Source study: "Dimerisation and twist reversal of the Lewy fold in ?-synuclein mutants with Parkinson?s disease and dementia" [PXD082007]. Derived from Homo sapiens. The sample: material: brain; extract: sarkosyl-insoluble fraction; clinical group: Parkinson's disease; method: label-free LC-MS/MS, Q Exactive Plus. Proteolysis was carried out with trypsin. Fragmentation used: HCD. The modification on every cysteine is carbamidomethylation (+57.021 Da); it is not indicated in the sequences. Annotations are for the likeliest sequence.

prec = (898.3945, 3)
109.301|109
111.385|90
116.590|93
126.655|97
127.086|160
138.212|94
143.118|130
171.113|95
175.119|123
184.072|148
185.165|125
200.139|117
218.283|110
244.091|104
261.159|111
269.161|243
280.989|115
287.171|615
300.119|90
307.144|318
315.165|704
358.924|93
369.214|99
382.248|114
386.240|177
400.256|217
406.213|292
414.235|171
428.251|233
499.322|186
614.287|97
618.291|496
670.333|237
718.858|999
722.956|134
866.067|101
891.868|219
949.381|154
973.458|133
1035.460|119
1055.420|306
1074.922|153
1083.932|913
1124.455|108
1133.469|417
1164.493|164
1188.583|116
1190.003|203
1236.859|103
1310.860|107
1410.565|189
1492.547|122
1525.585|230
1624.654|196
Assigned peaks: y2 = 307.144, y3 = 406.213, y5 = 618.291, y8 = 1035.460, y9 = 1164.493, y11 = 1410.565, y12 = 1525.585, y13 = 1624.654, y15²⁺ = 891.868, y16²⁺ = 949.381, y18²⁺ = 1055.420, y19²⁺ = 1083.932, y20²⁺ = 1133.469, y21²⁺ = 1190.003, b4 = 315.165, b5 = 428.251, y19-H2O²⁺ = 1074.922, y20-H2O²⁺ = 1124.455, b3-H2O = 184.072, a4 = 287.171, a5 = 400.256, int GI-CO = 143.118, int GI = 171.113
Sequence: GSGIIVGPDDSAVDMDECKEPDVCK (0.99)
Chemical formula: C109H177N29O44S3 | Monoisotopic mass: 2692.1666 Da | Explained intensity: 58% | Bonds covered: 14 of 24 | From protein: Fibrillin-1 (FBN1, P35555) | Protein positions: 2114-2138 | Taxon: Homo sapiens | Stretches of unproven order: G1-I4, P8-D9, S11-A12, M15-D16, C18-E20, P21-D22, C24-K25